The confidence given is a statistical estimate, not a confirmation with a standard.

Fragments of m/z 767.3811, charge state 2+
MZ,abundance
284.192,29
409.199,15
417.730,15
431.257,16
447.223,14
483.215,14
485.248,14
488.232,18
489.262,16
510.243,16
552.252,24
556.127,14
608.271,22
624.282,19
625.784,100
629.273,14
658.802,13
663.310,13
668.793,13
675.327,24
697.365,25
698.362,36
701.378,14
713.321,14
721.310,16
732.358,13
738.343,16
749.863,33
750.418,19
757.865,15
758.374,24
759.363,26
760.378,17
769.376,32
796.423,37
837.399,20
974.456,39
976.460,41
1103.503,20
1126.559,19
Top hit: ALVFEHVNNTDFK 0.99
Calculated mass: 1532.7623 Da | Share of listed intensity explained: 52% | Bond coverage: 9 of 12 | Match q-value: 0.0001 | Observed mass: 1532.748 Da | Cleavage: one end was not made by the enzyme | Stretches of unproven order: A1-L2, D11-K13
Peak assignments: 284.192 is b3; 409.199 is y3; 431.257 is b4; 447.223 is b8-17(2+); 489.262 is internal LVFE; 510.243 is y4; 552.252 is y9(2+); 624.282 is y5; 625.784 is y10(2+); 675.327 is y11(2+); 697.365 is b6; 721.310 is y6-17; 738.343 is y6; 758.374 is parent-18(2+); 796.423 is b7; 837.399 is y7; 974.456 is y8; 1103.503 is y9

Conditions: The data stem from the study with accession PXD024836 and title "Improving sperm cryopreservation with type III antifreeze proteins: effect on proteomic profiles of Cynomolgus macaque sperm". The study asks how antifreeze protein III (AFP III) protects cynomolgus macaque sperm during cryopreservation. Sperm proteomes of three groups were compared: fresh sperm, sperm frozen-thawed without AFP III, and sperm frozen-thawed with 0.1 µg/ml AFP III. The peptides result from digestion with trypsin. Instrument = timsTOF Pro.